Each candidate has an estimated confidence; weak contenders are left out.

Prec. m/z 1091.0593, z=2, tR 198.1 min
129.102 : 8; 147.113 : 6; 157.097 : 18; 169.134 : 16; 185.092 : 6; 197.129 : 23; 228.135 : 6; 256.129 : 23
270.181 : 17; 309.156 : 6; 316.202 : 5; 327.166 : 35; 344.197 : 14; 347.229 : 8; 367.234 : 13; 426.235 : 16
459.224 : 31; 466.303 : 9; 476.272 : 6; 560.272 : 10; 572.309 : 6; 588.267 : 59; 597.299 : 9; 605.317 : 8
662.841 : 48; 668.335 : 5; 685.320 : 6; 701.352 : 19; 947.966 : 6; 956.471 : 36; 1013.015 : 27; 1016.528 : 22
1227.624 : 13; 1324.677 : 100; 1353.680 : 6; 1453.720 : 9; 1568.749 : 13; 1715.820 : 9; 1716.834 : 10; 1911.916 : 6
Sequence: (+43.01)-ILPVFDEPPNPTNVEESLK 0.99
Modifications: carbamylation on the N-terminus; Elemental formula: C98H153N23O33; Calculated mass: 2180.1001 Da; Mass error: +1.8 ppm; Cleavages seen: 13 of 18; From protein: Tropomodulin-3 (TMOD3, Q9NYL9); Protein's organism: Homo sapiens; Measured neutral mass: 2180.104 Da; Residues the ladder does not order: P9-N10, P11-V14, S17-L18
Matched peaks: 129.102 a1, 147.113 y1, 157.097 b1, 169.134 PV-CO internal, 197.129 PV internal, 270.181 b2, 309.156 PPN internal, 344.197 PVF internal, 347.229 y3, 367.234 b3, 459.224 PVFD internal, 466.303 b4, 476.272 y4, 588.267 PVFDE internal, 605.317 y5, 662.841 y12++, 685.320 PVFDEP internal, 947.966 y17-NH3++, 956.471 y17++, 1013.015 y18++, 1016.528 y9, 1227.624 y11, 1324.677 y12, 1453.720 y13, 1568.749 y14, 1715.820 y15, 1716.834 y15 13C

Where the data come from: Derived from Homo sapiens. Recorded for this sample: material: cells; strain: 143B.TK- and its rho0 derivative (mixed); method: SILAC labelling, Q Exactive; silac mix: rho0 cells versus parental 143B.TK- cells. The digest was prepared with trypsin. Fragment ions were generated by HCD.